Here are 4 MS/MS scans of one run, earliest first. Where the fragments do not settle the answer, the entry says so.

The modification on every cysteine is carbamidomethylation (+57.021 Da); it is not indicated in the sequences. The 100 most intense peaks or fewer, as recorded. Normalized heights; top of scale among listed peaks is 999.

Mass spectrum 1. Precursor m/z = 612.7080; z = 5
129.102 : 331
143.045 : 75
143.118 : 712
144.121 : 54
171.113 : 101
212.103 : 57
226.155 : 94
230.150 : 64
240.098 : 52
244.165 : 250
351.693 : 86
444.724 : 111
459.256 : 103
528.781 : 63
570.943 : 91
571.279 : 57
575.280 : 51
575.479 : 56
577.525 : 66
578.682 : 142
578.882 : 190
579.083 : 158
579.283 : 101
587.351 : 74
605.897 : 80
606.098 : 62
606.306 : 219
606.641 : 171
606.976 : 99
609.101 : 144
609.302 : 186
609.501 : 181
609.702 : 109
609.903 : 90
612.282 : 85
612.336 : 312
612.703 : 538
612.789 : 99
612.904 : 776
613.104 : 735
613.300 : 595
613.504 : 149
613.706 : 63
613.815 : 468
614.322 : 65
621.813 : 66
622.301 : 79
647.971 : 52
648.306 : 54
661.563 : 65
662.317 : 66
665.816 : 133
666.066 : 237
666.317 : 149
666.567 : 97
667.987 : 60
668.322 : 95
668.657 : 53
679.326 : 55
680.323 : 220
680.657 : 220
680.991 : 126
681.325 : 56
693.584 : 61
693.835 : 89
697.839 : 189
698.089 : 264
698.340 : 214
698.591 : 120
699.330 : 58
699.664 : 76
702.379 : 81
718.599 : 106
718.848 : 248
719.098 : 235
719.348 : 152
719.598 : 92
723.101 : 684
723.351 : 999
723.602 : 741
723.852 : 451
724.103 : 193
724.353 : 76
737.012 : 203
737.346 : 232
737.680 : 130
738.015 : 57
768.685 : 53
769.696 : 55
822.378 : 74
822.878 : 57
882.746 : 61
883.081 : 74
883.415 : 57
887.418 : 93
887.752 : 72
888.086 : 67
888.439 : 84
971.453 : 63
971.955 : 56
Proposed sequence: GITKENEREGEKREEEKEGEDKSQPK (0.90)
PTMs: none; Formula: C124H207N39O51; Error: +7.6 ppm; Matched intensity: 41%; Protein: Protein phosphatase 1 regulatory subunit 12A (PPP1R12A, O14974); Neutral mass: 3058.504 Da
Assignments: 129.10 y1-H2O; 143.12 a2; 144.12 a2 isotope; 171.11 b2; 226.16 y2-H2O; 244.17 y2; 351.69 y6++; 444.72 y8++; 459.26 y4; 578.68 y24^5; 578.88 y24^5 isotope; 579.08 y24^5 2nd isotope; 579.28 y24^5 3rd isotope; 587.35 y5; 606.31 y15+++; 606.64 y15+++ isotope; 606.98 y15+++ 2nd isotope; 609.10 p-H2O^5; 609.30 p-NH3^5; 609.50 p-NH3^5 isotope; 609.70 p-NH3^5 2nd isotope; 609.90 p-NH3^5 3rd isotope; 612.70 p^5; 612.90 p^5 isotope; 613.10 p^5 2nd isotope; 613.30 p^5 3rd isotope; 622.30 b11++; 668.32 y17+++; 668.66 y17+++ isotope; 702.38 y6; 887.42 y22+++; 887.75 y22+++ isotope; 888.09 y22+++ 2nd isotope; 888.44 y8

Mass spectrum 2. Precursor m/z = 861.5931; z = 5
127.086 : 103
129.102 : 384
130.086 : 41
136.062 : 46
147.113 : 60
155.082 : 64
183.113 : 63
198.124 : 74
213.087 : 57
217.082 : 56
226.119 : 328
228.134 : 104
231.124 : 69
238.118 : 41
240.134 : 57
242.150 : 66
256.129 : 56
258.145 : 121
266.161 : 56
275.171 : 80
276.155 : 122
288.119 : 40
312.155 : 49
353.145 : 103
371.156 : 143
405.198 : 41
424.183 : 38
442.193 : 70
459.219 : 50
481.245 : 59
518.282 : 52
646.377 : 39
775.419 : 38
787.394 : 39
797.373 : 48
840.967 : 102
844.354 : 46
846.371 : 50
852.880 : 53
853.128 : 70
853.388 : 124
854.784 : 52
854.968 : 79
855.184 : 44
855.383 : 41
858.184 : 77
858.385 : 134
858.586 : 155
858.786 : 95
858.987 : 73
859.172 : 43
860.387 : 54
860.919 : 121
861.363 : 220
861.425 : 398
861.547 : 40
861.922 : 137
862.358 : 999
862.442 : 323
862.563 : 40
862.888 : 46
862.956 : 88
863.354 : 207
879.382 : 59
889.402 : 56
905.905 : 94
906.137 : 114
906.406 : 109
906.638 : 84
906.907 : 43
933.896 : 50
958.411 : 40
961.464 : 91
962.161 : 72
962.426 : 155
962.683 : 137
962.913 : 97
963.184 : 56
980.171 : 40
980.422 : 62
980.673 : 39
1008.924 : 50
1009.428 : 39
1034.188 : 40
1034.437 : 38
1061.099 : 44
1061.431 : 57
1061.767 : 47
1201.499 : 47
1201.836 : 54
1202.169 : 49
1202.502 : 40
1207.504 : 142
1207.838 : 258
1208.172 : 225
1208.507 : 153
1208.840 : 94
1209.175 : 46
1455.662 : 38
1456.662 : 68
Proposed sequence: [+43.0058]-KTDAPQPDVKEEEEEKEEEKDKGDEEEEGEEKLEEK (0.90)
PTMs: carbamylation on the N-terminus; Formula: C176H279N45O80; Error: +3.4 ppm; Matched intensity: 19%; Protein: Calnexin (CANX, P27824); Neutral mass: 4302.929 Da
Assignments: 129.10 y1-H2O; 130.09 y1-NH3; 147.11 y1; 256.13 b2-NH3; 258.15 y2-H2O; 276.16 y2; 371.16 b3-NH3; 405.20 y3; 442.19 b4-NH3; 459.22 b4; 481.25 y8++; 518.28 y4; 646.38 y5; 775.42 y6; 858.18 p-NH3^5; 858.39 p-NH3^5 isotope; 858.59 p-NH3^5 2nd isotope; 858.79 p-NH3^5 3rd isotope; 879.38 b8-NH3; 889.40 y15++

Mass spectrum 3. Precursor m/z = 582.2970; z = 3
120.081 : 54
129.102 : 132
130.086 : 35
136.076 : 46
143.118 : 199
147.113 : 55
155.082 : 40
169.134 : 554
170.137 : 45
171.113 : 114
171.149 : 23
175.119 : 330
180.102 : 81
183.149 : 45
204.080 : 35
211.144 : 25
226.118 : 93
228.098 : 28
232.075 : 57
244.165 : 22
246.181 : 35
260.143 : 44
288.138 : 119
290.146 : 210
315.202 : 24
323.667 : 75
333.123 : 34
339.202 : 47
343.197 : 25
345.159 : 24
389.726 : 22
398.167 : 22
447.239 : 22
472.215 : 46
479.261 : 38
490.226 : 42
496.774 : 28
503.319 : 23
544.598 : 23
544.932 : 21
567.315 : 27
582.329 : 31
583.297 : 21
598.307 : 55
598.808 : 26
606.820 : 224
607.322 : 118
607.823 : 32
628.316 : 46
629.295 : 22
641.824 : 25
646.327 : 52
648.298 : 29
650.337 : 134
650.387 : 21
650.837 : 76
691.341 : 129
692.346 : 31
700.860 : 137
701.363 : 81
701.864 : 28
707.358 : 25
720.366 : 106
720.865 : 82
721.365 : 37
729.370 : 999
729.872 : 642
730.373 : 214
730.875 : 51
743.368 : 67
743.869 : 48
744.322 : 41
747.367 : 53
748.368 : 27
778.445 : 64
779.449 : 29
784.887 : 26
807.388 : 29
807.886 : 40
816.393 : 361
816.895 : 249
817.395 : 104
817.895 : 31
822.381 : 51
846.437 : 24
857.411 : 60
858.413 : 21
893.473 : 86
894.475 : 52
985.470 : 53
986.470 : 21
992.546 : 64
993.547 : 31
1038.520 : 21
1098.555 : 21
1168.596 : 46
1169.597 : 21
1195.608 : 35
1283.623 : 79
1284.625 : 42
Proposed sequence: [+43.0058]-IMGTSPLQIDRAEDR (0.99)
PTMs: carbamylation on the N-terminus; Formula: C71H121N23O26S; Error: +6.7 ppm; Matched intensity: 56%; Protein: Carbamoyl-phosphate synthase [ammonia], mitochondrial (CPS1, P31327); Neutral mass: 1743.869 Da
Assignments: 129.10 a1; 175.12 y1; 183.15 int(PL-CO); 211.14 int(PL); 260.14 a2; 288.14 b2; 290.15 y2; 323.67 y5++; 339.20 int(PLQ); 345.16 b3; 472.22 y4-H2O; 490.23 y4; 567.32 int(PLQID); 598.31 y10-NH3++; 598.81 y10-NH3++ isotope; 606.82 y10++; 607.32 y10++ isotope; 607.82 y10++ 2nd isotope; 629.30 y5-NH3; 641.82 y11-NH3++; 646.33 y5; 650.34 y11++; 650.84 y11++ isotope; 700.86 y12++; 701.36 y12++ isotope; 701.86 y12++ 2nd isotope; 720.37 y13-H2O++; 720.87 y13-H2O++ isotope; 721.37 y13-H2O++ 2nd isotope; 729.37 y13++; 729.87 y13++ isotope; 730.37 y13++ 2nd isotope; 730.88 y13++ 3rd isotope; 743.37 b7; 744.32 y6-NH3; 857.41 y7-NH3; 858.41 y7-NH3 isotope; 985.47 y8-NH3; 986.47 y8-NH3 isotope; 1098.56 y9-NH3; 1195.61 y10-NH3

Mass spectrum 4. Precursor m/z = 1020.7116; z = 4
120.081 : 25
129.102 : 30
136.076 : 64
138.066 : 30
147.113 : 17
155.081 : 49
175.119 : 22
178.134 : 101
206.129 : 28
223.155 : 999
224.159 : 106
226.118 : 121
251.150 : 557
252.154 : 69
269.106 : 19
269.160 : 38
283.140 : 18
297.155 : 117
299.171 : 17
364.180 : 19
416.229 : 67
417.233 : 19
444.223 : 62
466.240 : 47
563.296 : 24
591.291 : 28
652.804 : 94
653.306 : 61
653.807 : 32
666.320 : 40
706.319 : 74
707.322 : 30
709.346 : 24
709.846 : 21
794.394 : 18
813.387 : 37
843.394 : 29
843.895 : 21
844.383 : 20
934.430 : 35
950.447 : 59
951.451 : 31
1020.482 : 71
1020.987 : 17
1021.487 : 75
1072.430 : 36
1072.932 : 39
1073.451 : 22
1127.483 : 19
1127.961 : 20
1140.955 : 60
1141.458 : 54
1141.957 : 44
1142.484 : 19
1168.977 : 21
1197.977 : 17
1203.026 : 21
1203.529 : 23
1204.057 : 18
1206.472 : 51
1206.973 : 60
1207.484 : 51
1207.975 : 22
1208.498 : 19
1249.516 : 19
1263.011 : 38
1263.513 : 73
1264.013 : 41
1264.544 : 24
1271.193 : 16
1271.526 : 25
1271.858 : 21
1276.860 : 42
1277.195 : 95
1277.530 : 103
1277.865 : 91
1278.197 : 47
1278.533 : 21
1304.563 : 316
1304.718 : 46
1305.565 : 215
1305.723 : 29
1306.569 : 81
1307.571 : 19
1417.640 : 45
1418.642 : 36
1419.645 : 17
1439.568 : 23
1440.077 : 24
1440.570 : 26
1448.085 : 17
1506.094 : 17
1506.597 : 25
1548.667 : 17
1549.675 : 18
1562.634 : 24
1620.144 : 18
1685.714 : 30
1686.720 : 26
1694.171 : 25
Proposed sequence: HIPGAAFFDIDQCSDRTSPYDHMLPGAEHFAEYAGR via the M+1 peak (0.65) or HIPGAAFFDIDQ[+0.9840]CSDRTSPYDHMLPGAEHFAEYAGR (0.25)
Protein: 3-mercaptopyruvate sulfurtransferase (MPST, P25325); Neutral mass: 4078.817 Da (M+1 peak)
Assignments for the first candidate: 120.08 imm F; 136.08 imm Y; 155.08 int(PG); 175.12 y1; 223.16 a2; 224.16 a2 isotope; 226.12 int(PGA); 251.15 b2; 252.15 b2 isotope; 269.11 int(HM); 297.16 int(PGAA); 444.22 int(PGAAF); 466.24 y4; 591.29 int(PGAAFF); 652.80 y12++; 653.31 y12++ isotope; 653.81 y12++ 2nd isotope; 666.32 y6; 709.35 y13++; 709.85 y13++ isotope; 813.39 y7; 843.39 y15++; 843.90 y15++ isotope; 950.45 y8; 951.45 y8 isotope

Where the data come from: The sample analysed here came from Homo sapiens. Recorded for this sample: clinical group: histologically normal; time: fetal; material: liver; extract: basic reversed-phase peptide fractionation; method: basic reversed-phase fractionation, LTQ Orbitrap Elite; fraction: 21. Enzymatic digestion was performed using trypsin. Which fragmentation method? HCD.